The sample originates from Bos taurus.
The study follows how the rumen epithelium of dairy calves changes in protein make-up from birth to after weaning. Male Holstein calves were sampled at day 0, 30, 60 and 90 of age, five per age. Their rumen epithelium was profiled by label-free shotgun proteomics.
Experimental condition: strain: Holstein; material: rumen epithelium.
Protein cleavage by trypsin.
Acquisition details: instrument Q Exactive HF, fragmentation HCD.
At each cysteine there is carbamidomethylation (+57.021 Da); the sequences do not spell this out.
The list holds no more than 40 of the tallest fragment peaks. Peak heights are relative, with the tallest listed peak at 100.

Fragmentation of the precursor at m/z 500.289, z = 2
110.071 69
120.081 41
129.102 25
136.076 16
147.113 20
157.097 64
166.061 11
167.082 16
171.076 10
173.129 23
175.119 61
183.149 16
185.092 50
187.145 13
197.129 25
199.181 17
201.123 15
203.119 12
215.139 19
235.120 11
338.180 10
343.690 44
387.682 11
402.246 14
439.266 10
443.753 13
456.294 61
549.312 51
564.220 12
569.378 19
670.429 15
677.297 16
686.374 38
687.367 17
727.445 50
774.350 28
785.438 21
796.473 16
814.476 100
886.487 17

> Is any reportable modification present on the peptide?
No modification to report.

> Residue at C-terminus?
Arginine [R].

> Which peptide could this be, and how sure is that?
ITVHFINR
P(correct): 0.99

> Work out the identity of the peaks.
imm(H) at 110.07, y(1) at 175.12, y(4) at 549.31, y(5)^2 at 343.69, imm(F) at 120.08, y(5) at 686.37, b(2)-H2O at 197.13, y(6) at 785.44, b(2) at 215.14, y(7) at 886.49, y(3) at 402.25, y(7)^2 at 443.75, a(2) at 187.15, int. TVH at 338.18

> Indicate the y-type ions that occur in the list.
y1, y3, y4, y5, y6 and y7.

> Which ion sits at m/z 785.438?
The annotation at m/z 785.438 is y(6), which stands for the last 6 residues (VHFINR), charge 1+.